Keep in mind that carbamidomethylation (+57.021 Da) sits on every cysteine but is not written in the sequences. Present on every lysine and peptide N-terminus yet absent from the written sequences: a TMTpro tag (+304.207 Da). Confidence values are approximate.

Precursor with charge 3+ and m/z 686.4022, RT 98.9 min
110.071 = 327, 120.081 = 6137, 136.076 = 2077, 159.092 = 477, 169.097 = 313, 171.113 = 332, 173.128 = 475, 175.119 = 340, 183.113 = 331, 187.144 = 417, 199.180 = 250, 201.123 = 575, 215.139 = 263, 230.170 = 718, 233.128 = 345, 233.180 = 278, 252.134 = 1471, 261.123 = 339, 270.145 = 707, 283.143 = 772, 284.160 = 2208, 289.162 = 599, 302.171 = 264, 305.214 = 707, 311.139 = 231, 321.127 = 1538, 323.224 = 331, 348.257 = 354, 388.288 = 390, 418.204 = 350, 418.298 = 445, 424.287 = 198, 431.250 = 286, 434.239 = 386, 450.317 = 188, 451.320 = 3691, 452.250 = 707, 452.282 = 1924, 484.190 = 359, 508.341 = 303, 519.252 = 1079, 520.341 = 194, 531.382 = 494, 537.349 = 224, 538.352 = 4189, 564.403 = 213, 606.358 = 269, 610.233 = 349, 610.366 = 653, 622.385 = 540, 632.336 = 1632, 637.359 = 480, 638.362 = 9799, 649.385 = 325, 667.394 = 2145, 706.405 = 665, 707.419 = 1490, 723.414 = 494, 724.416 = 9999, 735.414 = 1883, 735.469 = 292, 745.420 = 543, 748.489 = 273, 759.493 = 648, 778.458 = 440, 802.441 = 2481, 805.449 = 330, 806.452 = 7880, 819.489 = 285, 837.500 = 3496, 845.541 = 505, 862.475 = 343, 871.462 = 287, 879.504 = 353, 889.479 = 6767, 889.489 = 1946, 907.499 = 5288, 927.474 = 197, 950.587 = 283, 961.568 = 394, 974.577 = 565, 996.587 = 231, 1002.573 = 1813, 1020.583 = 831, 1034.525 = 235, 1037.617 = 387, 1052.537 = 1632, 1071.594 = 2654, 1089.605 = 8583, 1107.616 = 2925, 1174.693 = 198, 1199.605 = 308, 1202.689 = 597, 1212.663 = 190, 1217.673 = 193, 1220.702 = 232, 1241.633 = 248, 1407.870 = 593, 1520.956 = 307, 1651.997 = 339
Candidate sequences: {"FWPATLSILGESK": "99%"}
Mods: only the fixed ones
Calculated mass: 2056.1854 Da
Precursor error: -0.3 ppm
Matched intensity: 69%
Cleavages seen: 12 of 12
From protein: Alsin (Als2, P0C5Y8)
Precursor neutral mass: 2056.185 Da
Stretches of unproven order: none
Ions assigned: immonium F 120.081; immonium W 159.092; PA internal 169.097; LG internal 171.113; LS-CO internal 173.128; LS-H2O internal 183.113; TL-CO internal 187.144; LS internal 201.123; TL internal 215.139; PAT-H2O internal 252.134; PAT internal 270.145; TLS-H2O internal 284.160; TLS internal 302.171; cleaved tag 305.214; a1 424.287; y1 451.320; b1 452.282; y2-H2O 520.341; y2 538.352; a2 610.366; b2 638.362; y3-H2O 649.385; y3 667.394; y4-H2O 706.405; a3 707.419; y4 724.416; b3 735.414; a4 778.458; b4 806.452; y5-H2O 819.489; y5 837.500; a5 879.504; b5-H2O 889.489; b5 907.499; y6 950.587; b6-H2O 1002.573; b6 1020.583; y7 1037.617; b7-H2O 1089.605; b7 1107.616; b8-H2O 1202.689; b8 1220.702

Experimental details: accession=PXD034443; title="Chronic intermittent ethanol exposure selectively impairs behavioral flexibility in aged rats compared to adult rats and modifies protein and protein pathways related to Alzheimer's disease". Organism(s): Rattus norvegicus. Conditions of this sample: material: hippocampus; time: young adult (8 weeks old at start); tmt mix: ethanol gavage and water gavage rats; fraction: 24. Digested with trypsin. Measurements were performed with Q Exactive HF as the instrument.